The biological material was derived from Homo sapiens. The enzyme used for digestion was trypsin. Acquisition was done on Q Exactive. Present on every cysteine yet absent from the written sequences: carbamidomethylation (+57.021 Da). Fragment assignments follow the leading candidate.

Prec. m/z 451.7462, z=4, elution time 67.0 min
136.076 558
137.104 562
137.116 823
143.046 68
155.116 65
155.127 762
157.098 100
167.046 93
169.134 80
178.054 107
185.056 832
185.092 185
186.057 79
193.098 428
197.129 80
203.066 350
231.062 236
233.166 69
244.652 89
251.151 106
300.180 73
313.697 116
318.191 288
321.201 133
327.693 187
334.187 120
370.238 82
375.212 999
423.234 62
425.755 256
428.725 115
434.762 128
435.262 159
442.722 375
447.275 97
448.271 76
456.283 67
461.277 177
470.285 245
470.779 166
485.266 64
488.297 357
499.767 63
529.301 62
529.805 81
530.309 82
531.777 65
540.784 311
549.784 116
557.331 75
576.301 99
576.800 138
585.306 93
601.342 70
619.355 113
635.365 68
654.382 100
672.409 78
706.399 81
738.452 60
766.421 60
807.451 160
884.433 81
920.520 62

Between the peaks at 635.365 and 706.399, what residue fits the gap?
They sit 71.034 apart, and that matches alanine (A) (residue mass 71.037).

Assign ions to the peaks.
y(3) at 375.212, y(1)-H2O at 137.116, y(1) at 155.127, imm(Y) at 136.076, b(8)++ at 442.722, y(4) at 488.297, a(2) at 203.066, b(10)-H2O++ at 540.784, y(2) at 318.191, y(4)-H2O at 470.285, b(2) at 231.062, internal-PS at 185.092, y(7) at 807.451, b(11)-H2O++ isotope at 576.800, internal-PSK(+8) at 321.201, internal-PVH at 334.187, b(10)++ at 549.784, internal-PVHLTA at 619.355, internal-HL at 251.151, internal-PSK(+8)PVH at 654.382, internal-PS-CO at 157.098, b(11)-H2O++ at 576.301, internal-PVHL at 447.275, b(11)++ at 585.306, y(4)++ at 244.652, y(9)++ 2nd isotope at 530.309, y(9)++ isotope at 529.805, b(8) at 884.433, y(6) at 706.399, internal-PV-CO at 169.134, internal-PV at 197.129, y(2)-H2O at 300.180, y(5) at 635.365, y(9)++ at 529.301, internal-HLTA at 423.234

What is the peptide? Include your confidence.
DDPSK(+8)PVHLTAFLGYK(+8)
Certainty: 99%
Other candidates: none found

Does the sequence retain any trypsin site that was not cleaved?
Count: 0.

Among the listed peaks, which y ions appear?
y1, y2, y3, y4, y5, y6, y7 and y9.

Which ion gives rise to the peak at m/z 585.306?
m/z 585.306 represents b(11)++, namely the first 11 residues (DDPSKPVHLTA), charge 2+.

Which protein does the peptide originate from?
Large ribosomal subunit protein uL3 (RPL3, P39023), residues 35 to 50.